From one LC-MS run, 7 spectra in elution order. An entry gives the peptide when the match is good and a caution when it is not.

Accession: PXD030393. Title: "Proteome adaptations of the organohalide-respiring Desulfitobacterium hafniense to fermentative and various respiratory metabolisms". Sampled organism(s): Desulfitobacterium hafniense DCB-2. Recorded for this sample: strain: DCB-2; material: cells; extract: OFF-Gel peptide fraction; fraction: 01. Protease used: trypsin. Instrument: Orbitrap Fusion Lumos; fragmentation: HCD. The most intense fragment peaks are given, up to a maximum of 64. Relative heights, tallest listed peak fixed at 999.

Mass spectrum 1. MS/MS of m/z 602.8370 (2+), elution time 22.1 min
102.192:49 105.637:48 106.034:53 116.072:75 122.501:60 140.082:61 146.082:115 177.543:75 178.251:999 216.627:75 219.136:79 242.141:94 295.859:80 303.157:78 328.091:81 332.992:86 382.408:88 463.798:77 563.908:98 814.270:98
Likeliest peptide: unknown

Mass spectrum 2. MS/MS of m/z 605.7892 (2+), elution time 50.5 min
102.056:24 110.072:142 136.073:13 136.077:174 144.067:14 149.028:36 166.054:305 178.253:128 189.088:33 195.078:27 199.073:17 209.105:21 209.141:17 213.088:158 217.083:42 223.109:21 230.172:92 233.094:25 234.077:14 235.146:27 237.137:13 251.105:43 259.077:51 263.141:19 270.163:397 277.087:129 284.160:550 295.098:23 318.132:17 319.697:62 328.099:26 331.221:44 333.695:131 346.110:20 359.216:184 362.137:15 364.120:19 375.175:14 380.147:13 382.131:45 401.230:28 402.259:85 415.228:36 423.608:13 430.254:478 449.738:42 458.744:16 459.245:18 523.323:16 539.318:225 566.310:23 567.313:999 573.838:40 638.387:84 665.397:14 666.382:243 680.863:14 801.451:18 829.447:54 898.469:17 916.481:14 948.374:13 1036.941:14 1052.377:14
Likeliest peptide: unknown

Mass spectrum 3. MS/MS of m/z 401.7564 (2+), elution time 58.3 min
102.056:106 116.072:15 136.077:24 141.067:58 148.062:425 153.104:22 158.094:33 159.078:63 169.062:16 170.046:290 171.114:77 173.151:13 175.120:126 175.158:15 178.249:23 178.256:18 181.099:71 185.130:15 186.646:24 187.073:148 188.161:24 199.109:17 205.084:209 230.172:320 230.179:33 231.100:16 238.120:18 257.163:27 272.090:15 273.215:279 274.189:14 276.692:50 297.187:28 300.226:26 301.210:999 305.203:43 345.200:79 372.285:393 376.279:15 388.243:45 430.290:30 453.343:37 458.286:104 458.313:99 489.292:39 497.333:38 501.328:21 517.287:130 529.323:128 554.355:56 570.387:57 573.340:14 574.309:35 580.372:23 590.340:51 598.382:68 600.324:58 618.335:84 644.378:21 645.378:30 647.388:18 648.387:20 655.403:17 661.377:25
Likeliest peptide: unassigned

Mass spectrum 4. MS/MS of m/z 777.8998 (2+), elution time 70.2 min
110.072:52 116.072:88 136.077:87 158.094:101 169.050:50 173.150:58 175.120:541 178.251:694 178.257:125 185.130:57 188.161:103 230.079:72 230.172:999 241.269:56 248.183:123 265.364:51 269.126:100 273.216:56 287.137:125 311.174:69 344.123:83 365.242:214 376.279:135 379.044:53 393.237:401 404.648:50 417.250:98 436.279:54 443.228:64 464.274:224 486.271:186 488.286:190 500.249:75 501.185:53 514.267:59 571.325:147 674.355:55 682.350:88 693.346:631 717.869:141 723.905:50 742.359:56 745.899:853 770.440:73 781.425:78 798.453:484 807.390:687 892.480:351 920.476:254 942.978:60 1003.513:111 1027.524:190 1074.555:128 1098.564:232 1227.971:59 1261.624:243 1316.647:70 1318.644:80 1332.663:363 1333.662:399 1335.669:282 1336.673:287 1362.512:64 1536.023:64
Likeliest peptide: (tmt)-YANDNIM(ox)AIER, probability 95%
Interpreted peaks:
- 136.077: immonium Y
- 158.094: y1-NH3
- 175.120: y1
- 230.172: cleaved tag
- 287.137: y2-NH3
- 344.123: internal NDN
- 365.242: a1
- 393.237: b1
- 417.250: y3
- 436.279: a2
- 464.274: b2
- 488.286: y4
- 571.325: y5-CH4SO
- 693.346: b4
- 745.899: precursor-CH4SO++
- 798.453: y7-CH4SO
- 807.390: b5
- 892.480: a6
- 920.476: b6
- 1003.513: b7-CH4SO
- 1027.524: y9-CH4SO
- 1074.555: b8-CH4SO
- 1098.564: y10-CH4SO

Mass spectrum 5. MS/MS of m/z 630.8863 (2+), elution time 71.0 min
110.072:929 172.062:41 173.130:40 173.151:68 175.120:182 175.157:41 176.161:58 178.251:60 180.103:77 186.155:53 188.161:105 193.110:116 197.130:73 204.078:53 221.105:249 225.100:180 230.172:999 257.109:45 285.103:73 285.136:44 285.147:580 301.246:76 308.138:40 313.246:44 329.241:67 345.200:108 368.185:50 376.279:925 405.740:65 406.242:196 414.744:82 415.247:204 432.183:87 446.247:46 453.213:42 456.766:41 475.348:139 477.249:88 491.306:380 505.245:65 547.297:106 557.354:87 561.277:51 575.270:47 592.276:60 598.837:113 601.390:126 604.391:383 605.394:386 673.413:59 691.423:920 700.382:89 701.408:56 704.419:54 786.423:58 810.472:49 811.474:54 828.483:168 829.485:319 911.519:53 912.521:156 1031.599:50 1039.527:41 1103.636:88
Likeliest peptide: (tmt)-VIDGGDVK(tmt), probability 45%
Interpreted peaks:
- 230.172: cleaved tag
- 301.246: a1
- 329.241: b1
- 376.279: y1
- 475.348: y2
- 557.354: b3
- 704.419: y5
- 786.423: b6

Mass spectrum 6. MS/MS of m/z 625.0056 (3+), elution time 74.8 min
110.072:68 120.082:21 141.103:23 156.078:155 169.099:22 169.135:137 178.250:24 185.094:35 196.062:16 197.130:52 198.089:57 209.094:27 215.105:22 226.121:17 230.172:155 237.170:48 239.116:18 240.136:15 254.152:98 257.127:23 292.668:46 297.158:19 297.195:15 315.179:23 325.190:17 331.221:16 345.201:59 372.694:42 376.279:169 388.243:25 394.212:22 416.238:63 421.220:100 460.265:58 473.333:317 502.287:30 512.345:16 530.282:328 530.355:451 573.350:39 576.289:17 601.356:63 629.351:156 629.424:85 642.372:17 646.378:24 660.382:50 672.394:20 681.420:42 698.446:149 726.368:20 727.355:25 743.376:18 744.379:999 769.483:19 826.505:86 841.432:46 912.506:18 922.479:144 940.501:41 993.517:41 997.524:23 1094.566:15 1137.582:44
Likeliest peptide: (tmt)-DSNVDPVGAC(cam)VGPK(tmt), probability 65%
Interpreted peaks:
- 230.172: cleaved tag
- 237.170: y2++
- 254.152: internal PVG
- 325.190: internal PVGA
- 345.201: b1
- 376.279: y1
- 473.333: y2
- 512.345: y3-H2O
- 530.355: y3
- 629.424: y4

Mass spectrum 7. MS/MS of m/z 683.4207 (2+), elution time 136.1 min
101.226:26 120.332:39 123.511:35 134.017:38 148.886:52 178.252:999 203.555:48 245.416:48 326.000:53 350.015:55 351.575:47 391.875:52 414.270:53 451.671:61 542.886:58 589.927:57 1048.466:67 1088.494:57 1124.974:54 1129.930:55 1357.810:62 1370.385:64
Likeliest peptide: no confident match